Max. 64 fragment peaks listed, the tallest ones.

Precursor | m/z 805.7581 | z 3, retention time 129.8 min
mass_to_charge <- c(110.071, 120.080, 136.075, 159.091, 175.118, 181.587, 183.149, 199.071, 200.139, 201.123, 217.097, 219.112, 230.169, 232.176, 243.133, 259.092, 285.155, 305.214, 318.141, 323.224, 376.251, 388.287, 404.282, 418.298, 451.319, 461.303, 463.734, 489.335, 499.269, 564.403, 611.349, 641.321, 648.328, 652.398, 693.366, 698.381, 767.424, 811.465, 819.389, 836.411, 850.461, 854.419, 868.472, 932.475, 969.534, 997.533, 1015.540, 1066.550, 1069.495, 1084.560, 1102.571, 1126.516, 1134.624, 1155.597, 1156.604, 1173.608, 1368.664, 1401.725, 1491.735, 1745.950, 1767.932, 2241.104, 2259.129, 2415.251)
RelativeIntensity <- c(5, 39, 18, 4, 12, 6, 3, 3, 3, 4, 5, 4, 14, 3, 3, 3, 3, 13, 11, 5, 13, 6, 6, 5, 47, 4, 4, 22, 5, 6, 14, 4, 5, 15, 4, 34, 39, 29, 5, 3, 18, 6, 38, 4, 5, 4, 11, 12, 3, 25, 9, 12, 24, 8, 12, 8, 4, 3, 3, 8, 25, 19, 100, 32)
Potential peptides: {"(tmtpro)-NNDGNLVIDSLLQYINQR with a sodium ion in place of a proton (+21.982 Da); the site is not settled": 0.40, "another sequence or form": 0.60}
Precursor neutral mass: 2414.252 Da
Labelled peaks: 175.118 -> y1+ | 693.366 -> y5+ | 1134.624 -> y9+ | 1767.932 -> y15+ | 648.328 -> b3+ | 819.389 -> b5+ | 932.475 -> b6+ | 1368.664 -> b10+ | 2415.251 -> p+ | 136.075 -> immonium Y | 305.214 -> whole tag

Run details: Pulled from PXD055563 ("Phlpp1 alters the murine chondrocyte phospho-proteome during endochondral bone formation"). The sample was sourced from Mus musculus. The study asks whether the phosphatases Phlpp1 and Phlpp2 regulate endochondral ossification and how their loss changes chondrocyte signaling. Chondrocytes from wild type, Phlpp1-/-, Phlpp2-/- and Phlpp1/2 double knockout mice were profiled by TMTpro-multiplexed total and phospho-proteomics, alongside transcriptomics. Enzymatic digestion was performed using trypsin. The spectra were recorded on Orbitrap Fusion Lumos.